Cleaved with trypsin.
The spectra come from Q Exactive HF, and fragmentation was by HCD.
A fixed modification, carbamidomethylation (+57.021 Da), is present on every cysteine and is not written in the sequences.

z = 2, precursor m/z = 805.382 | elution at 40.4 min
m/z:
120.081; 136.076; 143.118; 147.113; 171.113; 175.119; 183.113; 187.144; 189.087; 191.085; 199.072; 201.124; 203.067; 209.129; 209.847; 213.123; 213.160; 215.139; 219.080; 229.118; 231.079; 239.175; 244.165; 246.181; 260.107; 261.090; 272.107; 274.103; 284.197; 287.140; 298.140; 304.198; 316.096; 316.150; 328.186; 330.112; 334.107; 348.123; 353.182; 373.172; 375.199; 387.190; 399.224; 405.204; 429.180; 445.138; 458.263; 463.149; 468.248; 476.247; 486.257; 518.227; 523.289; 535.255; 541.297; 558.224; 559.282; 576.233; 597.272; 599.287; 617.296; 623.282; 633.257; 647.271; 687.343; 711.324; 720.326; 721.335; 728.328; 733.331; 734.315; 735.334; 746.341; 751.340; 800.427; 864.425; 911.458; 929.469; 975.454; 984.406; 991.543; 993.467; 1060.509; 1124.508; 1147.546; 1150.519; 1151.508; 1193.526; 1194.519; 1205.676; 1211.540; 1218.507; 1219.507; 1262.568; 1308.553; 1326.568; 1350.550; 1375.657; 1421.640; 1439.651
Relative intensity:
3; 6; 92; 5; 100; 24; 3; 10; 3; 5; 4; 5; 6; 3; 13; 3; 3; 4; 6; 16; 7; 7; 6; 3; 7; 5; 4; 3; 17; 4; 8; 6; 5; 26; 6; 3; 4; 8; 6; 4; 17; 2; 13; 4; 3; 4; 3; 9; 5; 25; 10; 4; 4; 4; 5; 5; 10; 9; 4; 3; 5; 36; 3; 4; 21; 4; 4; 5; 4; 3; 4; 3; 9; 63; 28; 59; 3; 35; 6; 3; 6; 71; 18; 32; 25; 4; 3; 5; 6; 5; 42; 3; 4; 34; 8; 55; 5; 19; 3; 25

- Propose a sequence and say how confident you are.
  AVLDSMELQM[+15.9949]TAER
Assignment confidence: 99%
Alternatives: none found

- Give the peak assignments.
  a2 at 143.118 | b2 at 171.113 | y1 at 175.119 | SM-CO internal at 191.085 | LD-CO internal at 201.124 | DS internal at 203.067 | VL internal at 213.160 | SM internal at 219.080 | LD internal at 229.118 | ME internal at 261.090 | b3 at 284.197 | LDS-H2O internal at 298.140 | DSM-H2O internal at 316.096 | LDS internal at 316.150 | VLD internal at 328.186 | SME-H2O internal at 330.112 | DSM internal at 334.107 | SME internal at 348.123 | y3 at 375.199 | b4 at 399.224 | a5 at 458.263 | DSME internal at 463.149 | b5-H2O at 468.248 | y4 at 476.247 | b5 at 486.257 | ELQM[+15.9949] internal at 518.227 | y5-CH4SO at 559.282 | y10-H2O^2 at 597.272 | b6-H2O at 599.287 | b6 at 617.296 | y5 at 623.282 | y6-CH4SO at 687.343 | y12-H2O^2 at 711.324 | y12^2 at 720.326 | b7-H2O at 728.328 | y6-H2O at 733.331 | y6-NH3 at 734.315 | b7 at 746.341 | y6 at 751.340 | y7-CH4SO at 800.427 | y7 at 864.425 | y8-CH4SO at 929.469 | y8-H2O at 975.454 | y8 at 993.467 | y9-CH4SO at 1060.509 | y9 at 1124.508 | y10-CH4SO at 1147.546 | y10-H2O at 1193.526 | y10-NH3 at 1194.519 | y10 at 1211.540 | y11-CH4SO at 1262.568 | y11-H2O at 1308.553 | y11 at 1326.568 | y12-CH4SO at 1375.657 | y12-H2O at 1421.640 | y12 at 1439.651

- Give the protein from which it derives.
  Uncharacterized protein slr1128 (slr1128, P72655), residues 167 to 180.

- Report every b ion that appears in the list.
  b2, b3, b4, b5, b6 and b7.